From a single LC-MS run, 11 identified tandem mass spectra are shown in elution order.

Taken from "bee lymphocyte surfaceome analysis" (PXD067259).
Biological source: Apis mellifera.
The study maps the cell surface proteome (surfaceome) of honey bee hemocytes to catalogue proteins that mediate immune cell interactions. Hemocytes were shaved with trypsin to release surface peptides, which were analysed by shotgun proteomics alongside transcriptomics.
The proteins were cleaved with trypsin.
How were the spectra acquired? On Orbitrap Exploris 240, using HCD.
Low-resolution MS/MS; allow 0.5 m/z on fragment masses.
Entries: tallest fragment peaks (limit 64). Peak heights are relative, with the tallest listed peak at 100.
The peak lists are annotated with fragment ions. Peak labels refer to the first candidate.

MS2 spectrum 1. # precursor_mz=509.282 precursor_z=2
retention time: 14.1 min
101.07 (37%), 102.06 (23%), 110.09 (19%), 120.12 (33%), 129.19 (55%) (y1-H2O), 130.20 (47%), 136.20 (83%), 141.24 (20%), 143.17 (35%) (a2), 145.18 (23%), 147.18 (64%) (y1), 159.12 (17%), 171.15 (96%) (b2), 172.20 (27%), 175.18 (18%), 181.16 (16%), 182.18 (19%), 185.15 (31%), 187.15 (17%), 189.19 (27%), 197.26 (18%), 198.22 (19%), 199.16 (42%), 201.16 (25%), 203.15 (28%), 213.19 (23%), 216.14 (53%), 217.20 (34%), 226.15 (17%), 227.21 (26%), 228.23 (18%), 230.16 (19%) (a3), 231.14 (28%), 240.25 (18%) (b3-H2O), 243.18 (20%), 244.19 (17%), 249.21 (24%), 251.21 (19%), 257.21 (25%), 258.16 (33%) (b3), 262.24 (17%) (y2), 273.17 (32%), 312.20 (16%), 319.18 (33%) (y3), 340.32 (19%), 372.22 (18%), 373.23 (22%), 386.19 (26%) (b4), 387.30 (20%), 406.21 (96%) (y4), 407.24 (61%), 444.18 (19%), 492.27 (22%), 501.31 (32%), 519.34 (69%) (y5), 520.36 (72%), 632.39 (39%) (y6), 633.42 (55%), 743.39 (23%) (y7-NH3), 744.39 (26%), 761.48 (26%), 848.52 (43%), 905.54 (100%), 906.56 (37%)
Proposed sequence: LGSQILSGDK (secure, 99%)
Chemical formula: C43H76N12O16; Bond coverage: 8 of 9; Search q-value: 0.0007

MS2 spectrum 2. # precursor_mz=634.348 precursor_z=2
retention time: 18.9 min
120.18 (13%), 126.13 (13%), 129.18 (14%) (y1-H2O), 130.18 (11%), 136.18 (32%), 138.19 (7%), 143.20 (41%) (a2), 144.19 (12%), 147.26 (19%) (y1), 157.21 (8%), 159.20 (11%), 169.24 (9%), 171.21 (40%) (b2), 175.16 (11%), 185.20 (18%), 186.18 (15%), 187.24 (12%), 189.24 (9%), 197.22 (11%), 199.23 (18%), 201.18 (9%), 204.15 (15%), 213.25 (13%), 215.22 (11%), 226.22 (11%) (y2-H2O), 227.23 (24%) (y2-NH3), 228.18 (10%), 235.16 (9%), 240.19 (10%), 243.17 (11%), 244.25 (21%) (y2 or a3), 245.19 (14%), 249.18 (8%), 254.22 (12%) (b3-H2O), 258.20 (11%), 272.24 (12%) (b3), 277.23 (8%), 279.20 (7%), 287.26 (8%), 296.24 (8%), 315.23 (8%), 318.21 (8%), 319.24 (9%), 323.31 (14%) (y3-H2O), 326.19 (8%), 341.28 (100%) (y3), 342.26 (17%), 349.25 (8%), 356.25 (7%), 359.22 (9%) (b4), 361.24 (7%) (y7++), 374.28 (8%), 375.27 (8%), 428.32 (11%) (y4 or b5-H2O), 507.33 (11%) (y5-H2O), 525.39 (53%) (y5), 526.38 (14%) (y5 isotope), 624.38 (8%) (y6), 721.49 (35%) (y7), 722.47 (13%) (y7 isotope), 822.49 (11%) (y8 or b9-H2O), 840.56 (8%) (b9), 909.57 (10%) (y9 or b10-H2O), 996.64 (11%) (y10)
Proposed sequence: GLTSSTPVPSPPK (secure, 99%)
Chemical formula: C56H94N14O19; Bond coverage: 9 of 12; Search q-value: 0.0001

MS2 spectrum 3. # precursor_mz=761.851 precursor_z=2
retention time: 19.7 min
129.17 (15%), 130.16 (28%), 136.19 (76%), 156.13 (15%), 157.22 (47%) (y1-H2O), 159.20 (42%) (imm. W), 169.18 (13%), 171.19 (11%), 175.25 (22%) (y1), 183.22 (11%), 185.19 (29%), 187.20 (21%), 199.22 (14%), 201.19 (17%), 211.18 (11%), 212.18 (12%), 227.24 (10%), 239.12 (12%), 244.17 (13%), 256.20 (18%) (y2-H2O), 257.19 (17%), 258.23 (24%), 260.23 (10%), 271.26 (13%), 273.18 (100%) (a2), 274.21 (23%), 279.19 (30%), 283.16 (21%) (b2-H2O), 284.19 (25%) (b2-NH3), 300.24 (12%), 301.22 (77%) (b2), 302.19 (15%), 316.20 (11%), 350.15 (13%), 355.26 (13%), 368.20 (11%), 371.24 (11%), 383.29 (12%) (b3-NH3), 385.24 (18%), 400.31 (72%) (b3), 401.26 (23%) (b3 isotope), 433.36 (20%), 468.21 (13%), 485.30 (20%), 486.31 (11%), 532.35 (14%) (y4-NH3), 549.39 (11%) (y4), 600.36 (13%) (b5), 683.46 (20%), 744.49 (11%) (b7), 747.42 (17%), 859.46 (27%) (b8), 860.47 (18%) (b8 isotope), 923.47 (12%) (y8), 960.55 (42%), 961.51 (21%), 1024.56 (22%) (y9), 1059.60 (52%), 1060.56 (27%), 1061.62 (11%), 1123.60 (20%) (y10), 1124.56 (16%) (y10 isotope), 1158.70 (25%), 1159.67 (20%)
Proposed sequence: NWVVTGSDDM(ox)QVR (secure, 99%)
Chemical formula: C63H99N19O23S; Bond coverage: 8 of 12; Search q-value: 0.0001

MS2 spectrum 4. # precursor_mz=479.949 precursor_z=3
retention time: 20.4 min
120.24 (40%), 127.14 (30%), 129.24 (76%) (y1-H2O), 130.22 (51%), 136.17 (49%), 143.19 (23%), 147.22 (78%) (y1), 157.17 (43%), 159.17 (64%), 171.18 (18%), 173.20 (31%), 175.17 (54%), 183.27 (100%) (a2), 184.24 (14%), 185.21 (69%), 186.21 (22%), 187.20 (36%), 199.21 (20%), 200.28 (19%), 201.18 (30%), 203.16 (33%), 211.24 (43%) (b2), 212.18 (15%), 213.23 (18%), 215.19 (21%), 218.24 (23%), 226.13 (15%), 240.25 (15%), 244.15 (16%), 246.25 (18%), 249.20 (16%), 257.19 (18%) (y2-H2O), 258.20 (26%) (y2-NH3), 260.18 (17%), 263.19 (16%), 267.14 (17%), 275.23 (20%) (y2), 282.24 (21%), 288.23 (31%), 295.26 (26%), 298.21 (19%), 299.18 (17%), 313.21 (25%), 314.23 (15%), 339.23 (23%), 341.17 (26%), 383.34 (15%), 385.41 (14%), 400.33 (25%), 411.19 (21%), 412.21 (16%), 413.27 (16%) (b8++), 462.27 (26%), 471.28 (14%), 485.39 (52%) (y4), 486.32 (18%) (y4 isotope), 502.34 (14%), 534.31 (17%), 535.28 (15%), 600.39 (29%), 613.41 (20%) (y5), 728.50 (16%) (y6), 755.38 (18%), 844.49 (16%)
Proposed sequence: IPLAESVDKPIQK (secure, 99%)
Chemical formula: C65H112N16O20; Bond coverage: 6 of 12; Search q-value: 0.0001

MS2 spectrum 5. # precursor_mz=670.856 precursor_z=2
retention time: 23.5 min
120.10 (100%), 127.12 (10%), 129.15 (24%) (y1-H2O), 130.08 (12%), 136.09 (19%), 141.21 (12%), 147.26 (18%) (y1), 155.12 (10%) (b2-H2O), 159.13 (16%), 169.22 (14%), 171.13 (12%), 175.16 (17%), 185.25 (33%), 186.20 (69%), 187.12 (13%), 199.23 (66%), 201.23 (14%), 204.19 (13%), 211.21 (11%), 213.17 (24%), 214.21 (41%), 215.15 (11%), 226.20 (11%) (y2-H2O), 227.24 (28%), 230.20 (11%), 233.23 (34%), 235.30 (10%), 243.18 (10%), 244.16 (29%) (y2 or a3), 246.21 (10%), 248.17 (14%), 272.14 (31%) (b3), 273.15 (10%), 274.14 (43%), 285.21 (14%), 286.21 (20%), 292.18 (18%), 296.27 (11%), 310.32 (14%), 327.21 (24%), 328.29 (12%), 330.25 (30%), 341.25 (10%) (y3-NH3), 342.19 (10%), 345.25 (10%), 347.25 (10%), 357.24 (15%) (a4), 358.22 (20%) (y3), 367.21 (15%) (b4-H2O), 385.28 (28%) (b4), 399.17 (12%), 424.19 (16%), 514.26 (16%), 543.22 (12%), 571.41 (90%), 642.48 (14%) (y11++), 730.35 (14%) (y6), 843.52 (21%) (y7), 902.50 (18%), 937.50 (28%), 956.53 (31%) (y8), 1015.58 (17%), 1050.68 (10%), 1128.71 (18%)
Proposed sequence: GDVIILEQDNPK (secure, 99%)
Chemical formula: C58H97N15O21; Bond coverage: 7 of 11; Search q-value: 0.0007

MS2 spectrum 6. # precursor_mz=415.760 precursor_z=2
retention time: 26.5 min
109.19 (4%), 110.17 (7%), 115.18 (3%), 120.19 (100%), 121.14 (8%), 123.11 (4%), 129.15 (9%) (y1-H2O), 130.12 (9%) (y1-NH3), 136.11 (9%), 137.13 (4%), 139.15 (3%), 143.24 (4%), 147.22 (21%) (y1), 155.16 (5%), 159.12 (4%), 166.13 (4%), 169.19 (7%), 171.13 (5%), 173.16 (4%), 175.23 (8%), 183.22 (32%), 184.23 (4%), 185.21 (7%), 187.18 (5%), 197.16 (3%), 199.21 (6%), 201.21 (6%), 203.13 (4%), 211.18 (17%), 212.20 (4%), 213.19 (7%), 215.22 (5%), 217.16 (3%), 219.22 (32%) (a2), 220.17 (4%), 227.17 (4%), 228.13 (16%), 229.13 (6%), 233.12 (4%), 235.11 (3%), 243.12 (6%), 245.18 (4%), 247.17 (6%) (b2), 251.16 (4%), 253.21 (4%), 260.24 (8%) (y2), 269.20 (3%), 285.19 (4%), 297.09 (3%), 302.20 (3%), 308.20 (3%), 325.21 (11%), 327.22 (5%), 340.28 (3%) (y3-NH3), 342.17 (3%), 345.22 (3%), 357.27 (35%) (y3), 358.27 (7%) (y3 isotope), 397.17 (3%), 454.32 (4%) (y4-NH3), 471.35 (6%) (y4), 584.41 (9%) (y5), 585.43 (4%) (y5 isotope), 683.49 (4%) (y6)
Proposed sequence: FVLNPIK (secure, 99%)
Chemical formula: C41H67N9O9; Bond coverage: 6 of 6; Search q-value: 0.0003

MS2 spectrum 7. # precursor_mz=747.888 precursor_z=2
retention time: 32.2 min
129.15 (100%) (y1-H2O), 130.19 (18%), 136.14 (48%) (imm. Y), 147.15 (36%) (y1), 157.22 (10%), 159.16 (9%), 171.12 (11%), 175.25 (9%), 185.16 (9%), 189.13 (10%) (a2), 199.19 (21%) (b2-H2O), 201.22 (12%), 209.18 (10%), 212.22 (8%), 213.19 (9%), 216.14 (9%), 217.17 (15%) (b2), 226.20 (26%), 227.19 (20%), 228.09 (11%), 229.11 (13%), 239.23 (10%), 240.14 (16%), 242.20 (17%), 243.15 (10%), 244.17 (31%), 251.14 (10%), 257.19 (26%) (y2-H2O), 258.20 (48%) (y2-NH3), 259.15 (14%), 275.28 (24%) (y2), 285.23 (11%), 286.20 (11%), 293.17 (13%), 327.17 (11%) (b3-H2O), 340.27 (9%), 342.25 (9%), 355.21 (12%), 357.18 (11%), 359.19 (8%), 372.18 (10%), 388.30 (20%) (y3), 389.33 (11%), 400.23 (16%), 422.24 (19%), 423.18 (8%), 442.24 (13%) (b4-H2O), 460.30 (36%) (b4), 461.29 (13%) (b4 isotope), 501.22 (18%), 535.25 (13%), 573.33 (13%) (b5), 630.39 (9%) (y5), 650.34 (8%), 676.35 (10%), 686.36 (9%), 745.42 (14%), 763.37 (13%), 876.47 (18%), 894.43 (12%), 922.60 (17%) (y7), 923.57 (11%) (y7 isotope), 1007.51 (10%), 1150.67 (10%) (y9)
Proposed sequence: TDKDIYEELLQK (secure, 99%)
Chemical formula: C66H107N15O24; Bond coverage: 8 of 11; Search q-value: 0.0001

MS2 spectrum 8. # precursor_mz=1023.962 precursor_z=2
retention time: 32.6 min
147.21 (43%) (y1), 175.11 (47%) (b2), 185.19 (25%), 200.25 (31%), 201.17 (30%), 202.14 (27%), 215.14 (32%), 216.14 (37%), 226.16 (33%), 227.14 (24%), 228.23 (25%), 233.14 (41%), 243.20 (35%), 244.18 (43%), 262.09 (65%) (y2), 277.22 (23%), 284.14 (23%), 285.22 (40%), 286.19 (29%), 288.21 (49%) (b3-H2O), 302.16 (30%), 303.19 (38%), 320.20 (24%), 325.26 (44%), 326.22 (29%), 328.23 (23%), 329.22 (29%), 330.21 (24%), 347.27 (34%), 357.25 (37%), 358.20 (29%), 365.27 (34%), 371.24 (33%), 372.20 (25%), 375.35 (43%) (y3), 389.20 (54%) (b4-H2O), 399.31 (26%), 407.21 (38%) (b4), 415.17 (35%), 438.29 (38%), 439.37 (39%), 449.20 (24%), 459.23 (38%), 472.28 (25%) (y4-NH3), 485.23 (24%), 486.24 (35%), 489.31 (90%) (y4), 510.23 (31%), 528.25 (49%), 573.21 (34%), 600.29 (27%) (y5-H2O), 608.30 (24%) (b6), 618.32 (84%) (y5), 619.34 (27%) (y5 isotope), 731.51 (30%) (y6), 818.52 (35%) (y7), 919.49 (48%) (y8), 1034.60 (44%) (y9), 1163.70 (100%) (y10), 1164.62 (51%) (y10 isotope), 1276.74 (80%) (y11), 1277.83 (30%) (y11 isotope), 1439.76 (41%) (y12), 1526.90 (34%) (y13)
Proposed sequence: SSMTNSYIEDTSIENIDK (secure, 99%)
Chemical formula: C84H135N21O36S; Bond coverage: 15 of 17; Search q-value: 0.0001

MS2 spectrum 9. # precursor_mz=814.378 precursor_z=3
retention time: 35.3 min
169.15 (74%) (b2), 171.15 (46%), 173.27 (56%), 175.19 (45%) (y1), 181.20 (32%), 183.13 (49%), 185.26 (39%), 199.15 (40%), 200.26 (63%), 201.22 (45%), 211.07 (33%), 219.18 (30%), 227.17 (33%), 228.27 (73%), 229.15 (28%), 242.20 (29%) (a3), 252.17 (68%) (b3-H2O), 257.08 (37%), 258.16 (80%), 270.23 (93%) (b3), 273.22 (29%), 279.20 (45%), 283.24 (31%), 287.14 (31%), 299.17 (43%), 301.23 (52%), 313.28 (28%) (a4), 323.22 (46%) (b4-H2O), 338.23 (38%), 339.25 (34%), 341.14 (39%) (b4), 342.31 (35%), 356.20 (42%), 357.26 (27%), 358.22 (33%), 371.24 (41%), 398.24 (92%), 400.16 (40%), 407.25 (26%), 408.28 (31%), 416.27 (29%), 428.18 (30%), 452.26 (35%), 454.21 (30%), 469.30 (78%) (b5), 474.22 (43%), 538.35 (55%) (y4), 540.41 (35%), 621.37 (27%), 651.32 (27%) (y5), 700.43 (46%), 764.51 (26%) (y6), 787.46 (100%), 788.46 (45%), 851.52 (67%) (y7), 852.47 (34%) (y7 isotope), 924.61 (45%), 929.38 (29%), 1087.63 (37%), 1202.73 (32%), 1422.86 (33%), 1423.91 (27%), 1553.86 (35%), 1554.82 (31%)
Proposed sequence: APTAQVQQMGYDYHSLISEM(ox)R (probable, 90%)
Chemical formula: C104H161N29O35S2; Bond coverage: 9 of 20; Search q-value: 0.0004

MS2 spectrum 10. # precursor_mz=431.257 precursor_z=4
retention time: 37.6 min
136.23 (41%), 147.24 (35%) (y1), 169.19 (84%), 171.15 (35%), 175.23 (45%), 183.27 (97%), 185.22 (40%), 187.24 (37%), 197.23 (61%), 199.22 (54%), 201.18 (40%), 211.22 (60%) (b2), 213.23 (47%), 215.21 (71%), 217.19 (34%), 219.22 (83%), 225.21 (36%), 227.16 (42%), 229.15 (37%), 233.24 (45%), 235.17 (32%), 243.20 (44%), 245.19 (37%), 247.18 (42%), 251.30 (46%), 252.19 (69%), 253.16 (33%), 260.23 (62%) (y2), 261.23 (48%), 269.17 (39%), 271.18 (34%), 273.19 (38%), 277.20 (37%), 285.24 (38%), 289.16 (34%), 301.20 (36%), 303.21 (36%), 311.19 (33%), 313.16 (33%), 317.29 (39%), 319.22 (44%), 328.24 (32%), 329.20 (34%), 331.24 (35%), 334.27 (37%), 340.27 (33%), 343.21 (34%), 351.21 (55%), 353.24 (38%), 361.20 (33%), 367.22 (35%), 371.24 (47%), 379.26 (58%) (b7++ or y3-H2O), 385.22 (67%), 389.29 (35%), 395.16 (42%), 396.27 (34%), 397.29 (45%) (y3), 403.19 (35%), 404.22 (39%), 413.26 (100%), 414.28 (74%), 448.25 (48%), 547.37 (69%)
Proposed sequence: LPVHNVPIELVNHLK (probable, 95%)
Chemical formula: C80H132N22O20; Bond coverage: 4 of 14; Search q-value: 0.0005

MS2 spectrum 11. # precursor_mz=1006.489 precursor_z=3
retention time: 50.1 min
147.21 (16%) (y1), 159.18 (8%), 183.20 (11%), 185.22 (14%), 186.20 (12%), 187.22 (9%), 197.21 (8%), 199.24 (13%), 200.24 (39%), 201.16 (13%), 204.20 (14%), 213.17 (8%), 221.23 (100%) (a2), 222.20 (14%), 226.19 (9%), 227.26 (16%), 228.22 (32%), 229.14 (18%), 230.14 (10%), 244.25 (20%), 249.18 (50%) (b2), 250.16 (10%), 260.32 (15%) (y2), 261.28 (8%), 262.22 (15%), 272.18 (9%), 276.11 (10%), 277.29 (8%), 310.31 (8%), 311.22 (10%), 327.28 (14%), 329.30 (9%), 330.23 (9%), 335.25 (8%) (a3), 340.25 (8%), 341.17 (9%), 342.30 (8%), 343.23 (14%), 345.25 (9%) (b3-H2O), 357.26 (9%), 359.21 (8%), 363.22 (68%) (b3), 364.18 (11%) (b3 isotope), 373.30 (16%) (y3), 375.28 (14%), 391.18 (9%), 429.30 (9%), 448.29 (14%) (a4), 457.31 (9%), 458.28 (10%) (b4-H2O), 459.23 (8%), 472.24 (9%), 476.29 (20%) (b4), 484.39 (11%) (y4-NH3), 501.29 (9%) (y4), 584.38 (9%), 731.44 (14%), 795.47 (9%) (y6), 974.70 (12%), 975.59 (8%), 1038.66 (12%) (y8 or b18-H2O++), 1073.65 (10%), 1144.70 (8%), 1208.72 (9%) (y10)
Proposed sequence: TFNLVENLDNYNDKEAVNEFM(ox)QLLK (probable, 90%)
Chemical formula: C133H205N33O45S; Bond coverage: 9 of 24; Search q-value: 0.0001